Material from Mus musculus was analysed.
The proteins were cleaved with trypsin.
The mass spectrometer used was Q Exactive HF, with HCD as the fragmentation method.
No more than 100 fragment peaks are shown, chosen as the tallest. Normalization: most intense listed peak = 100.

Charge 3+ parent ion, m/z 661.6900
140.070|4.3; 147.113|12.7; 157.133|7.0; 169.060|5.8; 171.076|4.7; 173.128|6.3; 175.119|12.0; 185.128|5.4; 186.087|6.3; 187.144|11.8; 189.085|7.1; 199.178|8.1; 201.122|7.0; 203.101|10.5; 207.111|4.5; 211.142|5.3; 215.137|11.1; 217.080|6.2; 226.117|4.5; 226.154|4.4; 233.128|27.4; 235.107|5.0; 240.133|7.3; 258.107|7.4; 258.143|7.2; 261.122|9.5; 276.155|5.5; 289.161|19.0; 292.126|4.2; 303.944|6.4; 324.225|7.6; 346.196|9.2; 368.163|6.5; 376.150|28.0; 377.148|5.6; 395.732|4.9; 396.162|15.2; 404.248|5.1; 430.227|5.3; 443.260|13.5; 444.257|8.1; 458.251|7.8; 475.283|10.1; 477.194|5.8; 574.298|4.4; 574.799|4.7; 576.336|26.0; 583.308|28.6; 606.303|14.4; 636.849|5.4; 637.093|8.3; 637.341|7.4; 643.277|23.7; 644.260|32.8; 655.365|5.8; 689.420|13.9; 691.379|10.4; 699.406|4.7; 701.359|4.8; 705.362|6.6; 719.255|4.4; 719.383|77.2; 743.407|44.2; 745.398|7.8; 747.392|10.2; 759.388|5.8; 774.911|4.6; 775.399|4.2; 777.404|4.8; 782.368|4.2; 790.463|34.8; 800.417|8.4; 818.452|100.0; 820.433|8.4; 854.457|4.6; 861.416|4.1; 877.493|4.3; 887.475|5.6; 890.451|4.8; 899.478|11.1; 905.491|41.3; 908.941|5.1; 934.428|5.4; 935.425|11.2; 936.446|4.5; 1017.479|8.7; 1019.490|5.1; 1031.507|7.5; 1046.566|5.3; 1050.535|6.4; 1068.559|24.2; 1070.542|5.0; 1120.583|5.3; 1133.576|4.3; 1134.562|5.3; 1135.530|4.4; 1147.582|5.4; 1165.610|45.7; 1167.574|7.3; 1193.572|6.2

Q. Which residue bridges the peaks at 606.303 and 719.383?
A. The difference is 113.080, which corresponds to leucine or isoleucine (L/I), residue mass 113.084.

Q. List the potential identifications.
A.
* GGGSHPLLVPYDTLTAKEK 0.99

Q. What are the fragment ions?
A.
* 147.11 = y1 +K
* 276.16 = y2 +E
* 404.25 = y3 +K
* 475.28 = y4 +A
* 576.34 = y5 +T
* 689.42 = y6 +L
* 790.46 = y7 +T
* 395.73 = y7(2+)
* 905.49 = y8 +D
* 1068.56 = y9 +Y
* 1165.61 = y10 +P
* 583.31 = y10(2+)
* 396.16 = b5
* 606.30 = b7 +PL
* 719.38 = b8 +L
* 818.45 = b9 +V
* 458.25 = b10(2+) +P
* 854.46 = b17(2+)
* 258.14 = y2-H2O
* 887.48 = y8-H2O
* 1050.54 = y9-H2O
* 574.30 = y10-H2O(2+)
* 574.80 = y10-NH3(2+)
* 187.14 = internal TL-CO
* 189.09 = internal DT-CO
* 211.14 = internal PL
* 215.14 = internal TL
* 217.08 = internal DT
* 233.13 = internal PY-CO
* 261.12 = internal PY
* 324.23 = internal PLL
* 376.15 = internal PYD
* 430.23 = internal TAKE
* 477.19 = internal PYDT